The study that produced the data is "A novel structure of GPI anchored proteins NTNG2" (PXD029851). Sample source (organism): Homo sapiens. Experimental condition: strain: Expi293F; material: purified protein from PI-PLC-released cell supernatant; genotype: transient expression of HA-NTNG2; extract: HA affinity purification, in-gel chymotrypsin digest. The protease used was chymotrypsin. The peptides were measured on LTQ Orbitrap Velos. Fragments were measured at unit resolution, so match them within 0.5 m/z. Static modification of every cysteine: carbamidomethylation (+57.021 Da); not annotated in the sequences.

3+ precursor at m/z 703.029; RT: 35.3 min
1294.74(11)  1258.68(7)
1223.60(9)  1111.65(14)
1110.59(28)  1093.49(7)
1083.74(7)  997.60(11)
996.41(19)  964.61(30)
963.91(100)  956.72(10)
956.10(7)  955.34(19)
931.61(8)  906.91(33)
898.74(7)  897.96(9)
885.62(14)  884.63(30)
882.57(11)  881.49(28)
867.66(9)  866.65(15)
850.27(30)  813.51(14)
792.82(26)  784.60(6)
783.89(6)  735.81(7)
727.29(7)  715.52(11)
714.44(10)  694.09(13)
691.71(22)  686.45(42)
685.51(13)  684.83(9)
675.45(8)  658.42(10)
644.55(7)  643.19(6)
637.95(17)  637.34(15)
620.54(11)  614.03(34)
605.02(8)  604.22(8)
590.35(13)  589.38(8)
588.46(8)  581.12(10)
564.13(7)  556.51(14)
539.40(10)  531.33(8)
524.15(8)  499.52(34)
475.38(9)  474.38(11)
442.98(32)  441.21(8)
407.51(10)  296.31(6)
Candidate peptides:
1. NSGKVDIVAINDPFIDLNY (confident)
Mods: none
Formula: C95H147N23O31
Calculated mass: 2106.0633 Da
Matched intensity: 59%
Backbone bonds with an ion: 11 of 18
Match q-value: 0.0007
Protein: Glyceraldehyde-3-phosphate dehydrogenase (GAPDH, P04406)
Residues: 24-42
Precursor neutral mass: 2106.065 Da
Identified fragments: {"y2": 296.31, "b8²⁺": 407.51, "b9²⁺": 442.98, "b10²⁺": 499.52, "y4": 524.15, "b11²⁺": 556.51, "b12²⁺": 614.03, "y5": 637.34, "a7": 686.45, "b7": 714.44, "b14²⁺": 735.81, "b15²⁺": 792.82, "b8": 813.51, "b16²⁺": 850.27, "y7": 881.49, "y7 isotope": 882.57, "b9": 884.63, "b9 isotope": 885.62, "b17²⁺": 906.91, "b18²⁺": 963.91, "y8": 996.41, "y9-NH3": 1093.49, "y9": 1110.59, "y10": 1223.60, "y11": 1294.74}